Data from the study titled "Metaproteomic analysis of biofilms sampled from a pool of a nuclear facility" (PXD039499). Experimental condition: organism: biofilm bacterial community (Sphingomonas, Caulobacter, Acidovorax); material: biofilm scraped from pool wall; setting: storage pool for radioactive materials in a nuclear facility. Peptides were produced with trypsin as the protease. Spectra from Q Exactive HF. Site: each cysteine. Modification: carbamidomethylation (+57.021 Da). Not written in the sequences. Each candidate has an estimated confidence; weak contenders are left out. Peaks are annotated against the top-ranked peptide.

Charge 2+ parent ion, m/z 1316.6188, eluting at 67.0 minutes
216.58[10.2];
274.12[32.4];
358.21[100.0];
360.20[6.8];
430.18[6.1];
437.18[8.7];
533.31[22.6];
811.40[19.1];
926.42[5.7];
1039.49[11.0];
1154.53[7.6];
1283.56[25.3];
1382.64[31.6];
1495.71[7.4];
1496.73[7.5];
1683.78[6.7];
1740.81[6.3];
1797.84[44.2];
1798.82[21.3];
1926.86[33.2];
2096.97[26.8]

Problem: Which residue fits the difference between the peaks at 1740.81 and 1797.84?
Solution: The spacing of 57.03 matches glycine (G), whose residue mass is 57.02.

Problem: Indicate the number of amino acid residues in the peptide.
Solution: The peptide is 24 residues long.

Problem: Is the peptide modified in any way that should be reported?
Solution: No, there is none to report.

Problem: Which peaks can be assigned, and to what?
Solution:
  274.12 b2
  437.18 b3
  533.31 y5
  811.40 y7
  926.42 y8
  1039.49 y9
  1154.53 y10
  1283.56 y11
  1382.64 y12
  1495.71 y13
  1496.73 y13 13C
  1683.78 y15
  1740.81 y16
  1797.84 y17
  1926.86 y18
  2096.97 y20

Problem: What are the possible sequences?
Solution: SWYVGIEGGGMIVEDIDYDVTGTR
Estimated probability: 0.99